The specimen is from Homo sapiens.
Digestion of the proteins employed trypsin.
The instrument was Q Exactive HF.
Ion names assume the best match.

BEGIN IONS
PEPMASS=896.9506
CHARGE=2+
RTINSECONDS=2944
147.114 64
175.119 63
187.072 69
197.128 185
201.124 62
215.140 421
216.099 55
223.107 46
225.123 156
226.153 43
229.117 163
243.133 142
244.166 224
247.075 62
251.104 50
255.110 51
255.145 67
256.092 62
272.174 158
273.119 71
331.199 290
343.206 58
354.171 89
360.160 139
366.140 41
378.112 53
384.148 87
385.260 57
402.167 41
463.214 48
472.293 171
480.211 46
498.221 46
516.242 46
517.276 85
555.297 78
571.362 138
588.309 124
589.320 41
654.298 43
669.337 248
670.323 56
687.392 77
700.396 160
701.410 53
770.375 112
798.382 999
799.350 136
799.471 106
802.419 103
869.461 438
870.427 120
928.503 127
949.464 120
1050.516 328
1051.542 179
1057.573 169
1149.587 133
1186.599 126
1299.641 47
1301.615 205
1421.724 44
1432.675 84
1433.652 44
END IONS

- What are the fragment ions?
  a2 215.140 | y9 1050.516 | y3 331.199 | y2 244.166 | b2-H2O 225.123 | b2 243.133 | y10 1149.587 | y5 588.309 | y8 949.464 | y7 802.419 | b3-H2O 354.171 | y4 517.276 | y6 687.392 | int GSQ 273.119 | y1 147.114 | int GSQ-H2O 255.110 | b5-H2O 498.221 | y13 1421.724 | y2-H2O 226.153

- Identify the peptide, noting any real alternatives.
  EIEGSQVTFDVAWSPK
Confidence: 0.90

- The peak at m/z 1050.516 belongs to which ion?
  The signal at m/z 1050.516 is annotated y9: the last 9 residues (TFDVAWSPK), charge 1+.